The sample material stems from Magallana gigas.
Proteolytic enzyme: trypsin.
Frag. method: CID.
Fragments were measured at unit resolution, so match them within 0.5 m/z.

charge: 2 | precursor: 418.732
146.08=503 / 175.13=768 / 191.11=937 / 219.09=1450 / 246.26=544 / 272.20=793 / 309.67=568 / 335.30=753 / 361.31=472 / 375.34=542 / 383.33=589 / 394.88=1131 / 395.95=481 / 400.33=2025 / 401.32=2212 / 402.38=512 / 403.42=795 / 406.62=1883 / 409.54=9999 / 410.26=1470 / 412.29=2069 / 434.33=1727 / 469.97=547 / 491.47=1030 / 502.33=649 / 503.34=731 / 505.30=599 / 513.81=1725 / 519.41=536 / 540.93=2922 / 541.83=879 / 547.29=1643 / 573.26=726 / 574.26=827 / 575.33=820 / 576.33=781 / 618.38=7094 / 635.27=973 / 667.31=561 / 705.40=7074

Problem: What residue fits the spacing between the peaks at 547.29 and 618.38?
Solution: The gap comes to 71.09. The residue that fits is alanine (A), residue mass 71.04.

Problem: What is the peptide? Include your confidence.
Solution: MSALVTSK, high

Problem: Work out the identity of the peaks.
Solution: y3 335.30 | y4 434.33 | y5 547.29 | y6 618.38 | y6(2+) 309.67 | y7 705.40 | b2 219.09 | b5 502.33 | b3-18 272.20 | a2 191.11 | parent-18(2+) 409.54

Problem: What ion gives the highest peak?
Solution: The identity of the m/z 409.54 peak is parent-18(2+): the whole peptide after loss of water.

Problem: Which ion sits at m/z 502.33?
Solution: m/z 502.33 is b5: the first 5 residues (MSALV), charge 1+.

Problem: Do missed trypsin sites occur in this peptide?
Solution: No, none.